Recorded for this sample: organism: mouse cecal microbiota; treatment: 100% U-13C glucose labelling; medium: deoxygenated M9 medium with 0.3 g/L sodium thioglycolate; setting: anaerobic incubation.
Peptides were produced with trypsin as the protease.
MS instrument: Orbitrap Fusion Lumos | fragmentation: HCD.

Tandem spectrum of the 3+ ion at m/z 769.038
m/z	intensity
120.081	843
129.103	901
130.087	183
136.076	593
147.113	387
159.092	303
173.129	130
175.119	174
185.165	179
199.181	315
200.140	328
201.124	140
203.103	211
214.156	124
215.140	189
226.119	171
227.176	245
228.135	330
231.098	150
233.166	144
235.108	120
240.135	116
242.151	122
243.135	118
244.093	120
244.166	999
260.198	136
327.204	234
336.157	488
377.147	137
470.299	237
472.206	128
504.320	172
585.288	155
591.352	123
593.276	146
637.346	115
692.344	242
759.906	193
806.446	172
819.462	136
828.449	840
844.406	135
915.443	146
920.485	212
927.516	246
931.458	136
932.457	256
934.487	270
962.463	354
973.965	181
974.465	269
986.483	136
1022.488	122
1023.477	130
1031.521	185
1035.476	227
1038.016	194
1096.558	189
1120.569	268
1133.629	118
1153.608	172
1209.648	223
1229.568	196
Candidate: TEKENYEKYWDDISPFIK (confidence 0.99)
PTMs: none
Explained intensity: 37%
Bonds covered: 10 of 17
Observed mass: 2304.092 Da
Matched peaks:
120.081: imm(F)
129.103: y1-H2O
130.087: y1-NH3
136.076: imm(Y)
147.113: y1
159.092: imm(W)
203.103: a2
231.098: b2
260.198: y2
504.320: y4
591.352: y5
593.276: b9²⁺
692.344: y16³⁺
819.462: y7
934.487: y8
973.965: y15²⁺
974.465: y15²⁺ isotope
1022.488: b8
1038.016: y16²⁺
1120.569: y9